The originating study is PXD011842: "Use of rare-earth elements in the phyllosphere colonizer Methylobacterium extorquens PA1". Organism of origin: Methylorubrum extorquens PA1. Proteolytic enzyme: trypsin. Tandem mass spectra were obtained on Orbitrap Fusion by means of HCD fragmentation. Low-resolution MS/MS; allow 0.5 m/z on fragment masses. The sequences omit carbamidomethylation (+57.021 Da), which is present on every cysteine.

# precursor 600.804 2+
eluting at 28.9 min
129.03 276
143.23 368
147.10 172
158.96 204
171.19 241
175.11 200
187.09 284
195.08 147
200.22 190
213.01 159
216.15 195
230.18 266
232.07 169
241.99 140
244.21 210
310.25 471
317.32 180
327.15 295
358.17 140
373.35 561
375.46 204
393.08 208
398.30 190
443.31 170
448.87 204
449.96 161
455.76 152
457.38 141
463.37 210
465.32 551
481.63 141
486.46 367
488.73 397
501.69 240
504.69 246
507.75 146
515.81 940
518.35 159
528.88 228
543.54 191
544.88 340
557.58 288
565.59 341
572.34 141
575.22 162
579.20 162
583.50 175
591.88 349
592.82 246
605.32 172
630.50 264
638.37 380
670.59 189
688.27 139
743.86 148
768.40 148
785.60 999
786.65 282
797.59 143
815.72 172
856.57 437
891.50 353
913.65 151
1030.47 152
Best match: SGSIAFGRDYK (prob. 99%)
Modifications: none | Chemical formula: C53H81N15O17 | Calculated monoisotopic mass: 1199.5935 Da | Cleavages seen: 8 of 10 | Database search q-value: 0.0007 | Source protein: DNA-directed RNA polymerase subunit beta' (rpoC, A9W8N9) | Protein's organism: Methylorubrum extorquens | Order not fixed by the main ion series: G7-D9
Fragment assignments:
* 147.10 = y1
* 310.25 = y2
* 638.37 = y5
* 785.60 = y6
* 856.57 = y7
* 528.88 = y9(2+)
* 557.58 = y10(2+)
* 232.07 = b3
* 891.50 = b9
* 768.40 = y6-NH3
* 327.15 = b4-H2O
* 398.30 = b5-H2O
* 317.32 = a4
* 591.88 = precursor-H2O(2+)
* 786.65 = y6 iso1